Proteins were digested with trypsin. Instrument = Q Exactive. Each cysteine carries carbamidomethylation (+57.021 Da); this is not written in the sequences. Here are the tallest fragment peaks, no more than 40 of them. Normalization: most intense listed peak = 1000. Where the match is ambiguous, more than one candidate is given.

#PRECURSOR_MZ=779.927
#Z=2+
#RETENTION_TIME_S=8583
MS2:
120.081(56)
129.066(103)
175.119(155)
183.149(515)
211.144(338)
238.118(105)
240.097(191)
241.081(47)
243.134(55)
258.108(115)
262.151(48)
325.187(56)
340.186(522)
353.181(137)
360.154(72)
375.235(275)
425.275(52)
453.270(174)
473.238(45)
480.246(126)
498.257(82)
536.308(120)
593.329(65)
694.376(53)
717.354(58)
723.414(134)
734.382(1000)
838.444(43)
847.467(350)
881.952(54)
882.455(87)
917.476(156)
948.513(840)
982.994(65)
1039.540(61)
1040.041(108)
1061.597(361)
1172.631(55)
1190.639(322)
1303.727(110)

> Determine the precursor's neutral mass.
1557.839 Da, from (m/z − 1.00728) × 2.

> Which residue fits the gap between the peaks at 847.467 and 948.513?
They sit 101.046 apart, and that matches threonine (T) (residue mass 101.048).

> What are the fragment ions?
y1+ 175.119
y2+ 262.151
y3+ 375.235
y6+ 734.382
y7+ 847.467
y8+ 948.513
y9+ 1061.597
y10+ 1190.639
y11+ 1303.727
b5+ 498.257
y4-NH3+ 473.238
y6-NH3+ 717.354
y10-H2O+ 1172.631
b3-H2O+ 238.118
b5-H2O+ 480.246
b6-H2O+ 593.329
b7-H2O+ 694.376
internal PL-CO 183.149
internal PL 211.144
internal LE 243.134
internal PLE 340.186
internal PFD 360.154
internal ITLP 425.275
internal PLEI 453.270
immonium F 120.081

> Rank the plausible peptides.
GTPLEITLPFDLSR 0.99

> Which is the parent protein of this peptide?
Leukotriene A(4) hydrolase (LTA4H, A0A671UCF5), residues 81 to 94.

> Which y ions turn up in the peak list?
y1, y2, y3, y6, y7, y8, y9, y10 and y11.

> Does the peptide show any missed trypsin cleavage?
None.